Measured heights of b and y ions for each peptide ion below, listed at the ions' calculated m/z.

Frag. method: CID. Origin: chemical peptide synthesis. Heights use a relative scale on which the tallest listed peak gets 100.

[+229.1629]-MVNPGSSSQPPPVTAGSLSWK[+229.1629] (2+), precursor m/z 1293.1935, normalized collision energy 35
376.276[1%] = y1+
460.279[4%] = b2+
562.355[3%] = y2+
574.322[16%] = b3+
649.387[5%] = y3+
671.375[1%] = b4+
686.395[1%] = y11++
728.396[2%] = b5+
734.922[3%] = y12++
762.471[3%] = y4+
815.428[5%] = b6+
849.503[2%] = y5+
902.460[5%] = b7+
906.525[9%] = y6+
977.562[8%] = y7+
989.492[8%] = b8+
1006.536[10%] = y18++
1063.558[3%] = y19++
1078.609[11%] = y8+
1117.551[74%] = b9+
1177.678[1%] = y9+
1214.604[5%] = b10+
1274.731[7%] = y10+
1371.783[15%] = y11+
1468.836[100%] = y12+
1507.778[4%] = b13+
1596.895[2%] = y13+
1608.825[2%] = b14+
1679.862[3%] = b15+
1683.927[3%] = y14+
1770.959[3%] = y15+
1857.991[1%] = y16+
1937.000[1%] = b18+

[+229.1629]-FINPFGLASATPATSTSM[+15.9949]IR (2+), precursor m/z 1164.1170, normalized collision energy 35
377.239[29%] = b1+
490.323[29%] = b2+
604.366[100%] = b3+
848.487[29%] = b5+
905.508[29%] = b6+
979.488[57%] = y9+
1018.592[71%] = b7+
1080.535[29%] = y10+
1089.629[57%] = b8+
1176.661[14%] = b9+
1238.604[29%] = y12+
1247.699[29%] = b10+
1309.642[43%] = y13+
1348.746[57%] = b11+
1479.747[14%] = y15+
1723.868[57%] = y17+
1837.911[29%] = y18+

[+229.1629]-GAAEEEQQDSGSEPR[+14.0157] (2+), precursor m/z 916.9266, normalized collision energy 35
286.187[45%] = y2+
287.192[32%] = b1+
358.229[11%] = b2+
415.230[2%] = y3+
429.266[11%] = b3+
558.308[28%] = b4+
559.283[23%] = y5+
646.315[100%] = y6+
687.351[25%] = b5+
761.342[11%] = y7+
816.394[24%] = b6+
889.401[28%] = y8+
944.452[9%] = b7+
1017.460[7%] = y9+
1072.511[10%] = b8+
1146.502[10%] = y10+
1187.538[46%] = b9+
1274.570[4%] = b10+
1275.545[10%] = y11+
1404.587[2%] = y12+
1547.666[10%] = b13+